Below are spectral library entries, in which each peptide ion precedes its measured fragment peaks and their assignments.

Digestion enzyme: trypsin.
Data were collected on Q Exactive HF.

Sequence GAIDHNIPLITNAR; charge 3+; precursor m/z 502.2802
- 104.053=0.06
- 110.071=0.31 "immonium H"
- 115.087=0.07
- 116.070=0.07
- 120.081=0.69
- 129.066=0.05 "b2"
- 129.102=0.46
- 130.065=0.36
- 130.086=0.14
- 132.081=0.30
- 136.075=0.49
- 143.118=0.15
- 147.112=0.37
- 155.081=0.06
- 156.077=0.06
- 158.092=0.15 "y1-NH3"
- 159.077=0.06
- 159.091=0.97
- 169.133=0.07
- 170.059=0.32
- 171.112=0.06
- 173.128=0.07
- 175.119=0.56 "y1"
- 177.102=0.05
- 183.113=0.07
- 183.149=0.40
- 185.128=0.06
- 185.165=0.13
- 186.124=0.05
- 187.087=0.07
- 187.143=0.08
- 197.128=0.07
- 199.180=0.20
- 200.141=0.12
- 201.123=0.29
- 205.097=0.05
- 211.144=0.25
- 215.138=0.08
- 217.137=0.14
- 226.119=0.06
- 229.118=0.07
- 234.144=0.14
- 243.134=0.06
- 247.107=0.14
- 252.106=0.06
- 253.093=0.05
- 255.148=0.44
- 260.196=0.08
- 262.139=0.07
- 265.118=0.08
- 272.174=0.53
- 283.144=0.07
- 287.132=0.06 "internal TNA"
- 300.171=0.13
- 303.089=0.05
- 323.970=0.06
- 333.175=0.14
- 338.673=0.06
- 343.182=0.16
- 347.188=0.33
- 349.985=0.05
- 353.170=0.40
- 360.197=0.17 "y3"
- 367.135=0.12 "internal DHN"
- 392.736=0.13 "y7++"
- 395.712=0.16
- 409.709=0.20 "b8++"
- 441.978=0.31
- 461.245=0.88 "y4"
- 462.240=0.35
- 473.257=0.05
- 480.217=0.14 "internal IDHN"
- 493.262=0.06
- 494.232=0.05 "b5"
- 574.329=1.00 "y5"
- 575.320=0.55
- 576.312=0.08
- 577.299=0.06
- 600.333=0.15
- 608.276=0.41 "b6"
- 615.350=0.07
- 642.361=0.06
- 677.357=0.06
- 685.356=0.14
- 686.367=0.20
- 687.420=0.34 "y6"
- 688.403=0.06
- 693.367=0.13 "a7"
- 703.369=0.77
- 705.340=0.17
- 710.366=0.18
- 715.355=0.19
- 721.362=0.42 "b7"
- 758.414=0.14
- 775.420=0.07
- 777.368=0.06
- 784.463=0.41 "y7"
- 816.438=0.32
- 818.415=0.06 "b8"
- 931.489=0.14 "b9"
Chance of being right: 0.99

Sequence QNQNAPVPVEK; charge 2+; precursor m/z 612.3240
- 86.097=0.21
- 101.071=0.37 "a1"
- 110.072=0.27
- 115.022=0.05
- 120.081=0.04
- 121.100=0.05
- 129.102=0.38 "y1-H2O"
- 130.087=0.07 "y1-NH3"
- 136.076=0.05
- 147.113=0.25 "y1"
- 160.043=0.06
- 167.727=0.04
- 169.134=0.16 "internal PV-CO"
- 171.149=0.09
- 175.119=0.08
- 187.107=0.05
- 187.147=0.04
- 197.128=0.17 "internal PV"
- 209.056=0.05
- 212.501=0.07
- 223.156=0.05
- 226.081=0.17 "b2-NH3"
- 240.134=0.08
- 243.108=0.09 "b2"
- 251.150=0.19
- 258.145=0.20 "y2-H2O"
- 276.155=0.23 "y2"
- 302.190=0.05
- 326.170=0.09 "internal PVE"
- 336.178=0.05
- 354.141=0.06 "b3-NH3"
- 355.067=0.06
- 357.066=0.09
- 468.184=0.07 "b4-NH3"
- 472.202=0.05
- 472.277=1.00 "y4"
- 482.263=0.05 "y9-H2O++"
- 539.223=0.23 "b5-NH3"
- 603.324=0.07
- 668.393=0.31 "y6"
- 734.355=0.08 "b7-H2O"
- 739.434=0.09 "y7"
- 853.470=0.09 "y8"
- 871.663=0.04
- 1024.464=0.07
Chance of being right: 0.99

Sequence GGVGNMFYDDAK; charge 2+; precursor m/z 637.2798
- 101.071=0.10
- 102.055=0.36
- 104.053=0.27 "immonium M"
- 110.071=0.46
- 120.081=0.66 "immonium F"
- 127.050=0.06
- 129.065=0.09
- 129.102=1.00 "y1-H2O"
- 130.086=0.37 "y1-NH3"
- 132.102=0.22
- 133.043=0.07
- 136.076=0.86 "immonium Y"
- 143.118=0.18
- 147.113=0.65 "y1"
- 157.097=0.09
- 157.133=0.34
- 159.113=0.59
- 159.126=0.07
- 169.133=0.37
- 171.113=0.20
- 172.072=0.18
- 175.119=0.30
- 183.113=0.08
- 185.129=0.09
- 185.165=0.66
- 186.124=0.08 "a3"
- 187.108=0.21
- 187.144=0.10
- 189.087=0.07
- 197.128=0.21
- 199.180=0.19
- 200.139=0.07 "y2-H2O"
- 201.123=0.41 "y2-NH3"
- 207.113=0.19
- 210.025=0.18
- 213.160=0.37
- 214.118=0.20 "b3"
- 215.139=0.09
- 216.098=0.20
- 216.135=0.07
- 217.081=0.07
- 218.150=0.56 "y2"
- 219.150=0.06
- 226.083=0.07
- 226.117=0.11
- 227.067=0.07
- 227.175=0.24
- 229.117=0.29
- 231.170=0.22
- 234.146=0.09
- 235.108=0.08
- 235.133=0.23
- 243.141=0.08
- 244.092=0.22
- 246.092=0.07
- 246.156=0.08
- 269.088=0.38
- 271.140=0.20 "b4"
- 272.172=0.10
- 276.163=0.06
- 283.142=0.19
- 286.087=0.06
- 303.109=0.06 "internal GNM"
- 312.229=0.06
- 323.135=0.08
- 333.176=0.30 "y3"
- 340.161=0.26
- 368.156=0.31 "b5-NH3"
- 394.123=0.08 "internal YDD"
- 400.126=0.06
- 448.204=0.42 "y4"
- 471.202=0.07
- 499.196=0.07 "b6-NH3"
- 541.193=0.06 "internal FYDD"
- 545.261=0.08
- 580.312=0.08
- 611.268=0.64 "y5"
- 612.262=0.06
- 628.283=0.06
- 628.801=0.06
- 647.318=0.09
- 690.346=0.07
- 758.335=0.88 "y6"
- 803.415=0.10
- 831.414=0.16
- 832.431=0.06
- 872.492=0.07
- 885.494=0.07
- 889.380=0.36 "y7"
- 893.389=0.24
- 914.472=0.10
- 932.463=0.24
- 962.455=0.18
- 1003.414=0.20 "y8"
- 1025.522=0.07
- 1031.534=0.09
- 1043.545=0.37
- 1044.515=0.09
- 1060.439=0.51 "y9"
- 1088.556=0.19
Chance of being right: 0.99

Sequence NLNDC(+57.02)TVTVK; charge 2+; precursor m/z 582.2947
- 84.045=0.08
- 84.081=0.19 "immonium K-NH3"
- 86.097=1.00 "immonium L/I"
- 87.056=0.11 "a1"
- 88.040=0.24 "immonium D"
- 92.017=0.22
- 101.071=0.02
- 102.055=0.03
- 110.072=0.10
- 115.021=0.03
- 120.081=0.08
- 129.102=0.40 "y1-H2O"
- 130.050=0.06
- 130.087=0.14 "y1-NH3"
- 133.043=0.03 "immonium C(cam)"
- 136.076=0.13
- 141.066=0.03
- 141.102=0.12
- 147.076=0.10
- 147.113=0.24 "y1"
- 155.118=0.09
- 157.134=0.23
- 158.093=0.03
- 160.042=0.13
- 169.097=0.02
- 169.133=0.02
- 173.128=0.02
- 175.119=0.09
- 176.019=0.03
- 178.053=0.75
- 181.097=0.05
- 183.113=0.16
- 184.072=0.09
- 185.056=0.03
- 185.128=0.19
- 186.087=0.03
- 187.145=0.02
- 199.180=0.03
- 200.139=0.64 "a2"
- 201.123=0.05
- 202.083=0.09
- 210.026=0.11
- 211.826=0.03
- 212.041=0.12
- 212.102=0.07
- 215.139=0.11
- 218.149=0.03
- 226.119=0.02
- 227.103=0.02
- 228.134=0.06 "b2"
- 230.078=0.11
- 232.140=0.03
- 240.134=0.03
- 243.134=0.03
- 245.096=0.16
- 247.107=0.03
- 262.056=0.03
- 298.212=0.06
- 327.128=0.02
- 344.164=0.06
- 347.229=0.08 "y3"
- 353.065=0.06
- 360.198=0.03
- 392.197=0.08
- 392.693=0.06
- 400.142=0.02
- 400.702=0.02
- 401.204=0.09
- 418.267=0.13
- 435.242=0.13
- 467.239=0.36
- 475.234=0.02
- 488.258=0.06
- 502.246=0.02
- 507.237=0.02
- 516.212=0.03
- 547.342=0.02 "y5"
- 589.306=0.02
- 590.310=0.17
- 687.330=0.02
- 687.800=0.02
- 688.306=0.07
- 689.387=0.14
- 690.375=0.08
- 704.353=0.03
- 707.371=0.06 "y6"
- 772.423=0.02
- 779.376=0.02
- 784.380=0.03
- 800.408=0.03
- 816.894=0.02
- 822.401=0.08 "y7"
- 836.424=0.04
- 837.408=0.02
- 869.466=0.09
- 870.458=0.02
- 921.399=0.08
- 933.466=0.07
- 936.443=0.17 "y8"
- 1059.503=0.03
Chance of being right: 0.90

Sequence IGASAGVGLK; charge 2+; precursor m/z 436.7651
- 69.071=0.04
- 70.066=0.09
- 72.082=0.54 "immonium V"
- 74.061=0.02
- 84.045=0.03
- 84.082=0.17 "immonium K-NH3"
- 86.097=1.00 "immonium L/I"
- 87.056=0.03
- 88.040=0.02
- 101.072=0.02 "internal GA-CO"
- 102.056=0.03
- 110.072=0.06
- 115.087=0.01
- 120.081=0.13
- 129.067=0.02 "internal GA"
- 129.103=0.14 "y1-H2O"
- 130.087=0.05 "y1-NH3"
- 133.043=0.03
- 136.076=0.13
- 143.118=0.07 "a2"
- 147.113=0.09 "y1"
- 157.134=0.04
- 159.092=0.01
- 171.113=0.13 "b2"
- 173.129=0.02
- 175.119=0.08
- 177.103=0.03
- 183.113=0.01
- 185.129=0.01
- 185.165=0.15
- 197.129=0.03
- 199.182=0.03
- 200.140=0.01
- 201.124=0.07
- 212.201=0.01
- 213.160=0.04
- 215.103=0.02
- 215.139=0.01
- 218.151=0.02
- 226.120=0.01
- 229.120=0.01
- 234.145=0.01
- 245.076=0.01
- 260.198=0.03 "y2"
- 288.203=0.01
- 317.220=0.04 "y3"
- 461.249=0.02
- 463.228=0.02
- 473.308=0.01 "y5"
- 520.276=0.03
- 544.348=0.01 "y6"
- 545.290=0.04
- 592.256=0.03
- 631.373=0.03 "y7"
- 660.309=0.05
- 702.411=0.02 "y8"
- 759.435=0.10 "y9"
Chance of being right: 0.99